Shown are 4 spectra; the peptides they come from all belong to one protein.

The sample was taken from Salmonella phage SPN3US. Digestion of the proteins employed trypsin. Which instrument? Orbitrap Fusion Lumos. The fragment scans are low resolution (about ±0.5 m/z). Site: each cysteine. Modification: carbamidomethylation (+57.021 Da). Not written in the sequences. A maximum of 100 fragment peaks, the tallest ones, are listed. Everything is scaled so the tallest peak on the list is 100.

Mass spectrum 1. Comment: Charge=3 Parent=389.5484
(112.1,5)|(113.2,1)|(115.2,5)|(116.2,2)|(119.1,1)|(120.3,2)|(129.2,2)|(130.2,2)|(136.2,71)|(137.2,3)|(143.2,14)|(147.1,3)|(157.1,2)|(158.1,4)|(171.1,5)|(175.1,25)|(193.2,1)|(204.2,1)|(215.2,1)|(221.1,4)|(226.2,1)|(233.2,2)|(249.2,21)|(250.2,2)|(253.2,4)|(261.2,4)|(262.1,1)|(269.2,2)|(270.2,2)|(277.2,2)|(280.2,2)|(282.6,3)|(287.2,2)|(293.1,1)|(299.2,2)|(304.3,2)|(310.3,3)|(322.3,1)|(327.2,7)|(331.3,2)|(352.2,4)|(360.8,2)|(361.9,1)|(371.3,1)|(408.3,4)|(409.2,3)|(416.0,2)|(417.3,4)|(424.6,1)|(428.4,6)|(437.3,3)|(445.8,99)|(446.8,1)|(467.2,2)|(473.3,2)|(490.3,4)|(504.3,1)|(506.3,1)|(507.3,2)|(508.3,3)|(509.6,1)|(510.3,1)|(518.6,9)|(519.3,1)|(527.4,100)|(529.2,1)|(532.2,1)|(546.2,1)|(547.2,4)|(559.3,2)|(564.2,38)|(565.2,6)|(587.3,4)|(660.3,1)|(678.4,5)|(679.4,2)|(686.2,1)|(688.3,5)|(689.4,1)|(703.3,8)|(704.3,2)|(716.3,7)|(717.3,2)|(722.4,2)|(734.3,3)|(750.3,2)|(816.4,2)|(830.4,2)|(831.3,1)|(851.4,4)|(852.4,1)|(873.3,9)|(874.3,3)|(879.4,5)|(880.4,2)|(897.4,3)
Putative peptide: LYGLRPYER, secure, 99%
Assigned peaks:
y8^2 527.4
y7^2 445.8
immonium Y 136.2
y4 564.2
y1 175.1
a2 249.2
y7-NH3 873.3
y8-H2O^2 or y8-NH3^2 518.6
y5-NH3 703.3
y4 isotope 565.2
y6^2 417.3
y1-NH3 158.1
y4^2 282.6
y7-NH3 isotope 874.3
y5^2 360.8
y1-H2O 157.1
y3 467.2
y5-NH3 isotope 704.3

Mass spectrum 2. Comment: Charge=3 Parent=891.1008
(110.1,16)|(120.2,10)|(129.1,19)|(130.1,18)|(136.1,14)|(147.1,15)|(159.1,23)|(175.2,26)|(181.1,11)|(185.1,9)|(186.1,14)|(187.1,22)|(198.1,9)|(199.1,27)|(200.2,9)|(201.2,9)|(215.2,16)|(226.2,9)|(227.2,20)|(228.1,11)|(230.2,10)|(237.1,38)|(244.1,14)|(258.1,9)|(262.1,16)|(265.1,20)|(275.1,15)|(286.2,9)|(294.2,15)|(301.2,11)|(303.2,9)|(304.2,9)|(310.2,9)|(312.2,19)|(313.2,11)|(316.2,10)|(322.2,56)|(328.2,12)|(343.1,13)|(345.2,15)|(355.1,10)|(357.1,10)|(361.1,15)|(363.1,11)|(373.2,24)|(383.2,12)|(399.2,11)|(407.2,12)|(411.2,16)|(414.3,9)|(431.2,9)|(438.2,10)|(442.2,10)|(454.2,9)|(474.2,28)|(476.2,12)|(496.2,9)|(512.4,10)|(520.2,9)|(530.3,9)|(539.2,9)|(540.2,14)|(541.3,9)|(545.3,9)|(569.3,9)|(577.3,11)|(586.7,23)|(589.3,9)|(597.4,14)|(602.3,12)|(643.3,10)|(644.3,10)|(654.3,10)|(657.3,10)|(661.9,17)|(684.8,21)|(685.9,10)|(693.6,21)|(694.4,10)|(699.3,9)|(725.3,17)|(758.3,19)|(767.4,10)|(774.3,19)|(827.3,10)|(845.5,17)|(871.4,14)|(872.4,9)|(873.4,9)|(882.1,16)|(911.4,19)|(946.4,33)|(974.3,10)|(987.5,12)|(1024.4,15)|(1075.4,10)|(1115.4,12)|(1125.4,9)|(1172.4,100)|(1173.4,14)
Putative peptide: KPQNAWWLTNM(ox)IPETAGQDIGER, secure, 99%
Assigned peaks:
y11 1172.4
y9 946.4
y4 474.2
y1 175.2
y11^2 586.7
immonium W 159.1
b7 911.4
y7 774.3
y8 845.5
b6 725.3
b8 1024.4
y3 361.1
y11 isotope 1173.4
y3-H2O 343.1
b6^2 363.1
y12^2 643.3
y10 1075.4
b2 226.2
a2 198.1
b5 539.2
y6-H2O 699.3
y5 589.3

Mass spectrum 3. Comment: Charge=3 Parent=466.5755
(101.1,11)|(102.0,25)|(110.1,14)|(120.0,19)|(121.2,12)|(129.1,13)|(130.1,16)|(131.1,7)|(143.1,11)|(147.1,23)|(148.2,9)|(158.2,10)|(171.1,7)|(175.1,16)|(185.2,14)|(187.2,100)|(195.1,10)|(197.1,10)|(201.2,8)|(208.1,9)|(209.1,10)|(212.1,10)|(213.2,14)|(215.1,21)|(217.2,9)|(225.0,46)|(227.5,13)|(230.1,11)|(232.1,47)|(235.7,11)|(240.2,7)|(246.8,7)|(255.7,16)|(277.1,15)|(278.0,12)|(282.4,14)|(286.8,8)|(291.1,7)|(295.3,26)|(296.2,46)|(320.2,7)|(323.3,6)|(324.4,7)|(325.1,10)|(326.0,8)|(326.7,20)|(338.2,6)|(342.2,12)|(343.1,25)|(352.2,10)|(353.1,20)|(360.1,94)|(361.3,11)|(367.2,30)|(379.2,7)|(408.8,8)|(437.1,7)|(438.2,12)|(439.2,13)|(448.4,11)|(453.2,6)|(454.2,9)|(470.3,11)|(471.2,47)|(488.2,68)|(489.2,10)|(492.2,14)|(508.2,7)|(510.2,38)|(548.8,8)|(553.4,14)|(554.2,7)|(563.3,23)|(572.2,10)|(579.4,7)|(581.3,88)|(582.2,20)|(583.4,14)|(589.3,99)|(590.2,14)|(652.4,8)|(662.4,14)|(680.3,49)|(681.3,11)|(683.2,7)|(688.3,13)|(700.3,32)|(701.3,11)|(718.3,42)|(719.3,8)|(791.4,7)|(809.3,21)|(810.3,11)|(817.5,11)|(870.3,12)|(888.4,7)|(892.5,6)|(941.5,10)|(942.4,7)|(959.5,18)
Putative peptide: TLSHAAVETQQGR, secure, 99%
Assigned peaks:
a2 187.2
y5 589.3
y3 360.1
b6 581.3
y4 488.2
b7 680.3
y2 232.1
y4-NH3 or y9-H2O^2 471.2
y6 718.3
b5 510.2
y5^2 295.3
y3-NH3 343.1
b8 809.3
b2 215.1
b6 isotope 582.2
y9 959.5
b5^2 255.7
y1 175.1
b5-H2O 492.2
y5 isotope 590.2
immonium H 110.1
b7-H2O 662.4
b4 439.2
b7 isotope 681.3
b8 isotope 810.3
y3 isotope 361.3
y4 isotope 489.2
y10^2 548.8
y6 isotope 719.3
y8 888.4
b6^2 291.1
b8-H2O 791.4
b9-H2O 892.5

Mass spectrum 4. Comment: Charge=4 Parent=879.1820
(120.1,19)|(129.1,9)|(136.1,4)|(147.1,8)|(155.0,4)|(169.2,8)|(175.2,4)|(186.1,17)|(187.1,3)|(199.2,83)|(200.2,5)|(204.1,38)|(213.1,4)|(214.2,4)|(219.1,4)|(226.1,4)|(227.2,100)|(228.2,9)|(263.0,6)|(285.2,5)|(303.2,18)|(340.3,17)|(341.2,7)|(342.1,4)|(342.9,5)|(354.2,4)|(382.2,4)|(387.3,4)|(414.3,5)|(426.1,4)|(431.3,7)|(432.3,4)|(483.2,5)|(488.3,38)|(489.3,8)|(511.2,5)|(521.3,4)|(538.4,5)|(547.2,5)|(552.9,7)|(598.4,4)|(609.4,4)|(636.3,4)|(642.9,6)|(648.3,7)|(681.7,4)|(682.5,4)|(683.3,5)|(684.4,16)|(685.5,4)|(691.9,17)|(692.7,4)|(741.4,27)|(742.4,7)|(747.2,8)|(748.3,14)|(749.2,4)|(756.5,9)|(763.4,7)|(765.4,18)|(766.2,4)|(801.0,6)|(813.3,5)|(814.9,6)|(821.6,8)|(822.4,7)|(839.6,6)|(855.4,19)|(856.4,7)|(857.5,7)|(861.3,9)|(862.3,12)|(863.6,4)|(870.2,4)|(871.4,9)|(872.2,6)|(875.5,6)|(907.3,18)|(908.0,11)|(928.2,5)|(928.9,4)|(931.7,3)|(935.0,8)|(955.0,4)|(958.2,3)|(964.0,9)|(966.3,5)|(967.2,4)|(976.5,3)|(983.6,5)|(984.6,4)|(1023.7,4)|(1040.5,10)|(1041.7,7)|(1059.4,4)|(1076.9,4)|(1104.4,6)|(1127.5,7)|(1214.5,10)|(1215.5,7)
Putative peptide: LILPDQGLHVDGGQYDM(ox)VNAFSSGQNGPVGQVGK, secure, 99%
Assigned peaks:
b2 227.2
a2 199.2
y5 488.3
y2 204.1
y8 741.4
immonium F 120.1
y9 855.4
y3 303.2
b3 340.3
y2-H2O 186.1
y7 684.4
y24^2 or y13 1214.5
y11 1040.5
y1-H2O 129.1
b16^2 861.3
b17^2 935.0
y1 147.1
y5 isotope 489.3
y8 isotope 742.4
y9 isotope 856.4
y12 1127.5
y4 431.3
y10 983.6
y4-NH3 414.3
immonium Y 136.1
y7 isotope 685.5

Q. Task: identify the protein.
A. Putative virion structural protein 24 (SPN3US_0255, G5DEZ8).

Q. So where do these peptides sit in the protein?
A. LILPDQGLHVDGGQYDMVNAFSSGQNGPVGQVGK (7-40), TLSHAAVETQQGR (92-104), KPQNAWWLTNMIPETAGQDIGER (186-208), LYGLRPYER (246-254).

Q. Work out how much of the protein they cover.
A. 27% of the protein: 79 of 291 residues.